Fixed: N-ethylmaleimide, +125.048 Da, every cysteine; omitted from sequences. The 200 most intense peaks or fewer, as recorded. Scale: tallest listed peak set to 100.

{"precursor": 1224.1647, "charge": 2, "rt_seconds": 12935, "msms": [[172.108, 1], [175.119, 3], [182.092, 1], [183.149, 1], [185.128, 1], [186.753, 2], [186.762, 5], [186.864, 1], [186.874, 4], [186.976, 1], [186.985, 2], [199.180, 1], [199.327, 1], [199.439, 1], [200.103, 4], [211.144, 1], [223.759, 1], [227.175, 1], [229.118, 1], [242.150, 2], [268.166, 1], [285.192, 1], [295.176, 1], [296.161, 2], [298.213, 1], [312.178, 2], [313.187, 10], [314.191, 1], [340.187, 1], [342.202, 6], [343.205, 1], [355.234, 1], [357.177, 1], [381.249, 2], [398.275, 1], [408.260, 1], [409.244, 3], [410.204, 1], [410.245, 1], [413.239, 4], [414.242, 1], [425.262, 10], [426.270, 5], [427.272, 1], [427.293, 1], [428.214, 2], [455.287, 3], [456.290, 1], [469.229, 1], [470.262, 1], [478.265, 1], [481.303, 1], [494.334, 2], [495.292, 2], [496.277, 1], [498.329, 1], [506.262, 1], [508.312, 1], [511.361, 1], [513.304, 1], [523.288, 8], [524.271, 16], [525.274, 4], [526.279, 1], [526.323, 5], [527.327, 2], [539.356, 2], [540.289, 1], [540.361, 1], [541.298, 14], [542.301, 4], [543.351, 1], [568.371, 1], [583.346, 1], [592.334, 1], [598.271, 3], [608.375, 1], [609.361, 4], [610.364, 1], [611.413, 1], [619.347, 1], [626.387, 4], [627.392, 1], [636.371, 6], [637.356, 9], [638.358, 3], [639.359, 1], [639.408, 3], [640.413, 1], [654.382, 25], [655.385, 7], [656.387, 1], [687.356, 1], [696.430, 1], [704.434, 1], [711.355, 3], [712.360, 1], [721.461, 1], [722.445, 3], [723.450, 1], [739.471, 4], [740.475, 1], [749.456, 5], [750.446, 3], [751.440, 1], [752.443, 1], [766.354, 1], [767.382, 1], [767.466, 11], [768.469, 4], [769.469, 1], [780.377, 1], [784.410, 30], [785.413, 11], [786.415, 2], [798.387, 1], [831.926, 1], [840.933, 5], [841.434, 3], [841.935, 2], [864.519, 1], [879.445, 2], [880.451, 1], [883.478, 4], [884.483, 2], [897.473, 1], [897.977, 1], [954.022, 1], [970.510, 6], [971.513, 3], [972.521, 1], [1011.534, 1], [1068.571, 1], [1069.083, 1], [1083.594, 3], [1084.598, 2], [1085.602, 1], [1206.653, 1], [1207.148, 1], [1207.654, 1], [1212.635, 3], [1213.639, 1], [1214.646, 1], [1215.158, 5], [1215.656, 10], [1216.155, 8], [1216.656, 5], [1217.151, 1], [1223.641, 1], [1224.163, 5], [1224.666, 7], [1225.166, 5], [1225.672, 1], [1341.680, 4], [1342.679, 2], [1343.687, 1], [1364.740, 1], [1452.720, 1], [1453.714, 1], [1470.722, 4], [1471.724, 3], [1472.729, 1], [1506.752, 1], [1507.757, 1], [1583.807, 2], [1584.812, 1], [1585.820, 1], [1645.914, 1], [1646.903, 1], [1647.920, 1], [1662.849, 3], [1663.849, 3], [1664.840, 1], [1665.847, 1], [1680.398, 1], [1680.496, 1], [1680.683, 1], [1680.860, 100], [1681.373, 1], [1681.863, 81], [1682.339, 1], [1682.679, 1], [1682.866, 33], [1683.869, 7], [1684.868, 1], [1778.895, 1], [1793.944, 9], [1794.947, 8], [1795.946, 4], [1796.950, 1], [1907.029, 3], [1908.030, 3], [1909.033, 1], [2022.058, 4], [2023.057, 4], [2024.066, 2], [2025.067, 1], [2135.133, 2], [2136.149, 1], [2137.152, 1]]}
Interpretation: QALLDLIPIEEELSVPFDLHR
Reliability: 99%
Runners-up: none
Elemental formula: C112H179N27O34 | Mass error: +1.7 ppm | Taxon: Drosophila melanogaster | Order taken from the database: Q1-A2
Fragment assignments: [(175.119, "y(1)"), (312.178, "y(2)"), (425.262, "y(3)"), (540.289, "y(4)"), (687.356, "y(5)"), (784.410, "y(6)"), (883.478, "y(7)"), (970.510, "y(8)"), (1083.594, "y(9)"), (1212.635, "y(10)"), (1341.680, "y(11)"), (1470.722, "y(12)"), (1583.807, "y(13)"), (1680.860, "y(14)"), (840.933, "y(14) 2+"), (1793.944, "y(15)"), (897.473, "y(15) 2+"), (1907.029, "y(16)"), (954.022, "y(16) 2+"), (2022.058, "y(17)"), (1011.534, "y(17) 2+"), (2135.133, "y(18)"), (200.103, "b(2)"), (313.187, "b(3)"), (541.298, "b(5)"), (654.382, "b(6)"), (767.466, "b(7)"), (864.519, "b(8)"), (1364.740, "b(12)"), (767.382, "y(6)-NH3"), (1452.720, "y(12)-H2O"), (1662.849, "y(14)-H2O"), (831.926, "y(14)-H2O 2+"), (182.092, "b(2)-H2O"), (295.176, "b(3)-H2O"), (296.161, "b(3)-NH3"), (408.260, "b(4)-H2O"), (409.244, "b(4)-NH3"), (523.288, "b(5)-H2O"), (524.271, "b(5)-NH3"), (636.371, "b(6)-H2O"), (637.356, "b(6)-NH3"), (749.456, "b(7)-H2O"), (750.446, "b(7)-NH3"), (1645.914, "b(15)-H2O"), (172.108, "a(2)"), (285.192, "a(3)"), (513.304, "a(5)"), (626.387, "a(6)"), (739.471, "a(7)"), (1215.158, "parent-H2O 2+"), (1215.656, "parent-NH3 2+"), (1224.163, "parent 2+"), (183.149, "internal IP-CO"), (185.128, "internal AL"), (199.180, "internal LL-CO"), (211.144, "internal IP"), (227.175, "internal LL"), (229.118, "internal LD"), (298.213, "internal ALL"), (340.187, "internal PIE"), (342.202, "internal LLD"), (413.239, "internal ALLD"), (455.287, "internal LLDL"), (469.229, "internal PIEE"), (598.271, "internal PIEEE"), (711.355, "internal PIEEEL"), (314.191, "b(3) 13C"), (343.205, "internal LLD 13C"), (410.245, "b(4)-NH3 13C"), (414.242, "internal ALLD 13C"), (456.290, "internal LLDL 13C"), (525.274, "b(5)-NH3 13C"), (526.279, "b(5)-NH3 13C2"), (542.301, "b(5) 13C"), (627.392, "a(6) 13C"), (638.358, "b(6)-NH3 13C"), (639.359, "b(6)-NH3 13C2"), (655.385, "b(6) 13C"), (656.387, "b(6) 13C2"), (712.360, "internal PIEEEL 13C"), (740.475, "a(7) 13C"), (768.469, "b(7) 13C"), (769.469, "b(7) 13C2"), (785.413, "y(6) 13C"), (786.415, "y(6) 13C2"), (841.434, "y(14) 2+ 13C"), (841.935, "y(14) 2+ 13C2"), (884.483, "y(7) 13C"), (897.977, "y(15) 2+ 13C"), (971.513, "y(8) 13C"), (972.521, "y(8) 13C2"), (1084.598, "y(9) 13C"), (1085.602, "y(9) 13C2"), (1213.639, "y(10) 13C"), (1214.646, "y(10) 13C2"), (1216.155, "parent-NH3 2+ 13C"), (1216.656, "parent-NH3 2+ 13C2"), (1217.151, "parent-NH3 2+ 13C3"), (1224.666, "parent 2+ 13C"), (1225.166, "parent 2+ 13C2"), (1225.672, "parent 2+ 13C3"), (1342.679, "y(11) 13C"), (1343.687, "y(11) 13C2"), (1453.714, "y(12)-H2O 13C"), (1471.724, "y(12) 13C"), (1472.729, "y(12) 13C2"), (1584.812, "y(13) 13C"), (1585.820, "y(13) 13C2"), (1663.849, "y(14)-H2O 13C"), (1664.840, "y(14)-H2O 13C2"), (1665.847, "y(14)-H2O 13C3"), (1681.863, "y(14) 13C"), (1682.866, "y(14) 13C2"), (1683.869, "y(14) 13C3"), (1794.947, "y(15) 13C"), (1795.946, "y(15) 13C2"), (1796.950, "y(15) 13C3"), (1908.030, "y(16) 13C"), (1909.033, "y(16) 13C2"), (2023.057, "y(17) 13C"), (2024.066, "y(17) 13C2"), (2025.067, "y(17) 13C3"), (2136.149, "y(18) 13C"), (2137.152, "y(18) 13C2")]

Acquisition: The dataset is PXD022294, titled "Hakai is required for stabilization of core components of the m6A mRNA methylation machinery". In terms of species, the sample is from Drosophila melanogaster. Sample details: strain: S2R+; material: cells; genotype: control knockdown (lacZ dsRNA). Protein cleavage by trypsin. Tandem mass spectra were obtained on Q Exactive Plus by means of HCD fragmentation.